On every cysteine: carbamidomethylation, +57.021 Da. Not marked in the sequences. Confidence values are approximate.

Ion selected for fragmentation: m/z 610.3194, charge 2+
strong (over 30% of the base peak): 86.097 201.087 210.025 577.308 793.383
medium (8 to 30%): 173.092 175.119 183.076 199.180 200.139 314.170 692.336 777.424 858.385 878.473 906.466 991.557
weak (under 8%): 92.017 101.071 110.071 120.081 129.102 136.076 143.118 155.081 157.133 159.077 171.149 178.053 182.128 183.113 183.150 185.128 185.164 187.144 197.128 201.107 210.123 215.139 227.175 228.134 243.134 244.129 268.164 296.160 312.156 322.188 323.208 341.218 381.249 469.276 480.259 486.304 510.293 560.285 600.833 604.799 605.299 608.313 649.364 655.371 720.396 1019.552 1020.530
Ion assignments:
175.119	y1 +R
480.259	y4 +AAY
577.308	y5 +P
692.336	y6 +D
793.383	y7 +T
906.466	y8 +I
1019.552	y9 +L
201.087	b2 +EA
314.170	b3 +L
560.285	y5-NH3
183.076	b2-H2O
296.160	b3-H2O
510.293	b5-H2O
173.092	a2
157.133	internal-AL-CO
185.128	internal-AL
187.144	internal-IT-CO
197.128	internal-IT-H2O
199.180	internal-LI-CO
215.139	internal-IT
227.175	internal-LI
86.097	Imm-L/I
136.076	Imm-Y
Sequence: EALITDPAAYR
Probability correct: 99%
Other possibilities: none
PTMs: none; Chemical formula: C54H86N14O18; Intensity explained: 65%; Bond coverage: 7 of 10; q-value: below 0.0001; Protein: Fructokinase (RAM_43265, A0A9R0P6G4); Residues: 165-175; Taxon: Amycolatopsis mediterranei; Neutral mass: 1218.624 Da

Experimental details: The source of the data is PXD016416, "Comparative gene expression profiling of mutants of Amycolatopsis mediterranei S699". The material is from Amycolatopsis mediterranei S699. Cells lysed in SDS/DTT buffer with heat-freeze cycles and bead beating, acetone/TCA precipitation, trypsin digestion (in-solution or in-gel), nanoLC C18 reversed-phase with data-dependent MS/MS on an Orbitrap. Sample conditions: material: cells. Digestion was done with trypsin. Tandem mass spectra were obtained on Q Exactive.